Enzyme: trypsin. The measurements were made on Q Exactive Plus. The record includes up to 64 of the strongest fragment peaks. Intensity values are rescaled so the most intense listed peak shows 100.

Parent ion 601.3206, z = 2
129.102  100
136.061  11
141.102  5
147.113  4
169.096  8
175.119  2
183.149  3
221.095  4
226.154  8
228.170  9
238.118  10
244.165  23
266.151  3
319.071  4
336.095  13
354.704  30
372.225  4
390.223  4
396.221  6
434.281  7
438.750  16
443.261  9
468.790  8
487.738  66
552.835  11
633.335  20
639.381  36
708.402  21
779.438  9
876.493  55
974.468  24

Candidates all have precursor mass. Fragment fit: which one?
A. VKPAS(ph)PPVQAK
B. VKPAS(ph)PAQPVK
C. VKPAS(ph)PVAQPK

Answer: C
Matching the b and y ions to the spectrum gives 5 for A, 5 for B and 8 for C.

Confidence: confident
Peak annotations:
y1 147.113
y2 244.165
y3 372.225
y4 443.261
y6 639.381
y9 974.468
y9++ 487.738
b2 228.170
y1-H2O 129.102
y2-H2O 226.154
y7-H3PO4 708.402
y7-H3PO4++ 354.704
y8-H3PO4 779.438
y8-H3PO4++ 390.223
y9-H3PO4 876.493
y9-H3PO4++ 438.750
int(PA-CO) 141.102
int(PA) 169.096
int(PAS(ph)) 336.095
int(PVAQ) 396.221